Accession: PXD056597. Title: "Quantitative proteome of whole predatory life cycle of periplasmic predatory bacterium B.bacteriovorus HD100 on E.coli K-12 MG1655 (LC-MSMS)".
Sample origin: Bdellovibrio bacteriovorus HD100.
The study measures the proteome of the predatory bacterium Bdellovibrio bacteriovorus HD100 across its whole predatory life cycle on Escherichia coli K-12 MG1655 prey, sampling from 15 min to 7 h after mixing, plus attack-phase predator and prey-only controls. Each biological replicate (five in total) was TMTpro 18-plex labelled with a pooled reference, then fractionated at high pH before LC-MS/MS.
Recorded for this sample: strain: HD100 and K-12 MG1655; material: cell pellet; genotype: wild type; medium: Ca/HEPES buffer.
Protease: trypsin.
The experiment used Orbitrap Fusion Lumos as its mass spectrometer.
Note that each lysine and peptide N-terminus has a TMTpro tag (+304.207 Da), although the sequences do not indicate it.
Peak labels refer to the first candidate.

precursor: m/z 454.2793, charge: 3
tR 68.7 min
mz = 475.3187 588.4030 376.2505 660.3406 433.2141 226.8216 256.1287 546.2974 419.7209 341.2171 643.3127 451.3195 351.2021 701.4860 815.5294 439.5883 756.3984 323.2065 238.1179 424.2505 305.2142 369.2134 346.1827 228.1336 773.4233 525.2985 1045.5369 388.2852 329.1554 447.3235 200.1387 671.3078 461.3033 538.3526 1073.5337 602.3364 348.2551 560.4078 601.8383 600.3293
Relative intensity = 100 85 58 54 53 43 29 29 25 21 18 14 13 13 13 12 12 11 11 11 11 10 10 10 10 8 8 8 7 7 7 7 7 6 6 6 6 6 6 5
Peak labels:
- internal LN-CO, 200.1387
- internal LN, 228.1336
- intact tag, 305.2142
- y_3-NH3, 329.1554
- internal LLN, 341.2171
- y_3, 346.1827
- a_1, 348.2551
- b_1, 376.2505
- y_4, 433.2141
- a_2, 447.3235
- b_2, 475.3187
- y_5, 546.2974
- a_3, 560.4078
- b_3, 588.4030
- y_6-NH3, 643.3127
- y_6, 660.3406
- b_4, 701.4860
- y_7-NH3, 756.3984
- y_7, 773.4233
- b_5, 815.5294
Top candidate: AVLLNLSNGR [0.99]
Calculated mass: 1359.8159 Da | Backbone bonds with an ion: 7 of 9 | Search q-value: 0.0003 | Species: Bdellovibrio bacteriovorus | Order not fixed by the main ion series: N8-R10